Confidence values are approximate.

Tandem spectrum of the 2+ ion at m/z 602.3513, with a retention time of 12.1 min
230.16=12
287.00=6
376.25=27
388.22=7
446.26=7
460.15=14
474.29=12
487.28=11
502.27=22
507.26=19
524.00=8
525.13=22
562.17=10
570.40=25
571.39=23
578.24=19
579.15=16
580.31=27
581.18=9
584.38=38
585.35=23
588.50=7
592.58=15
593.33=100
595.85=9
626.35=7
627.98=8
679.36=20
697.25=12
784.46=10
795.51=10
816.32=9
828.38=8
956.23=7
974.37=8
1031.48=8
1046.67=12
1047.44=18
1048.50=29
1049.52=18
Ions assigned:
| m/z | ion |
|---|---|
| 376.25 | y1 |
| 578.24 | y3 |
| 679.36 | y4 |
| 816.32 | y5 |
| 287.00 | b1 |
| 388.22 | b2 |
| 525.13 | b3 |
| 626.35 | b4 |
| 697.25 | b5 |
| 828.38 | b6 |
| 507.26 | y2 or b3-H2O |
| 593.33 | precursor-H2O++ |
Possible peptides:
1. [TMT6plex]-GTHTAMK[TMT6plex] 99%
Modified residues: a TMT 6/10/11-plex tag on the N-terminus and a TMT 6/10/11-plex tag on K7 | Cleavages seen: 6 of 6 | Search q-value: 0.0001 | Residues whose order the peaks leave open: none

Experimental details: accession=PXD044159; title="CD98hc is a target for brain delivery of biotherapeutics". The sample was obtained from Homo sapiens. The protein sample was treated with trypsin for digestion. Recorded with CID fragmentation (instrument: Orbitrap Fusion). MS2 resolution: low (0.5 m/z tolerance).